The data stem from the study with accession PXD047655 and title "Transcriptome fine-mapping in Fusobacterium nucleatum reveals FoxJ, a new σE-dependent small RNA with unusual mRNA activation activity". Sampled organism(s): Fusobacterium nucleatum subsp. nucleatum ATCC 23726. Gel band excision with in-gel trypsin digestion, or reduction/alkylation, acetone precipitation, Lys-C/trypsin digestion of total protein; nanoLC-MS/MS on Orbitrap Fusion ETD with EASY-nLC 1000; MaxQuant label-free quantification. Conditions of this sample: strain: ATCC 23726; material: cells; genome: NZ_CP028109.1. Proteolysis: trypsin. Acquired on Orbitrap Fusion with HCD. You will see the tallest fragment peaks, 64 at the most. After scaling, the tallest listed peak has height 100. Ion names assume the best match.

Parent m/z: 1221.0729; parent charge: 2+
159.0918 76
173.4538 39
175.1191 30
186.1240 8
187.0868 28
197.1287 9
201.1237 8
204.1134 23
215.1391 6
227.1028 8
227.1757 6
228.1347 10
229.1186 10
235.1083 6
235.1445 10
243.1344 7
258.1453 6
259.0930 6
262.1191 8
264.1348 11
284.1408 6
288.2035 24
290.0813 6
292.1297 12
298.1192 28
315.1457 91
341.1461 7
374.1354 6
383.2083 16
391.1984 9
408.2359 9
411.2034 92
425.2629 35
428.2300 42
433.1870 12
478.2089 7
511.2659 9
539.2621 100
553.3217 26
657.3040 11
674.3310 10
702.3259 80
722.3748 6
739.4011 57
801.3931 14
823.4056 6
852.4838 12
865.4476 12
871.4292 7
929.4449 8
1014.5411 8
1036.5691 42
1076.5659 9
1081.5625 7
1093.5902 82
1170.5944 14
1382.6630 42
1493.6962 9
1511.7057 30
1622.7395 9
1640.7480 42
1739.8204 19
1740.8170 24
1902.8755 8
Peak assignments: y1 +R at 175.12; y2 +L at 288.20; y3 +H at 425.26; y4 +Q at 553.32; y5 +W at 739.40; y6 +I at 852.48; y8 +PS at 1036.57; y9 +G at 1093.59; y11 +C(+57.02)E at 1382.66; y12 +E at 1511.71; y13 +E at 1640.75; y14 +V at 1739.82; y15 +Y at 1902.88; b3 +(-17.03)-QLW at 411.20; b4 +Q at 539.26; b5 +Y at 702.33; b6 +V at 801.39; y3-NH3 at 408.24; y5-NH3 at 722.37; y9-NH3 at 1076.57; y12-H2O at 1493.70; y13-H2O at 1622.74; a2 at 197.13; a3 at 383.21; a4 at 511.27; a5 at 674.33; int. SI at 201.12; int. VE at 229.12; int. EE at 259.09; int. QY-CO at 264.13; int. EC(+57.02) at 290.08; int. QY at 292.13; int. WQ at 315.15; int. QYV at 391.20; int. LWQ at 428.23; int. WQY at 478.21; immonium W at 159.09; y14 isotope at 1740.82
Best match: (-17.03)-QLWQYVEEC(+57.02)EGPSIWQHLR (prob. 98%)
Modifications: cyclisation to pyroglutamate on the N-terminus and carbamidomethylation on C9
Calculated monoisotopic mass: 2440.1270 Da
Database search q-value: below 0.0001
Source protein: L-serine ammonia-lyase (sdaA, D5RCJ4)
Organism: Fusobacterium nucleatum
Residues the ladder does not order: Q1-W3, C9-E10, P12-S13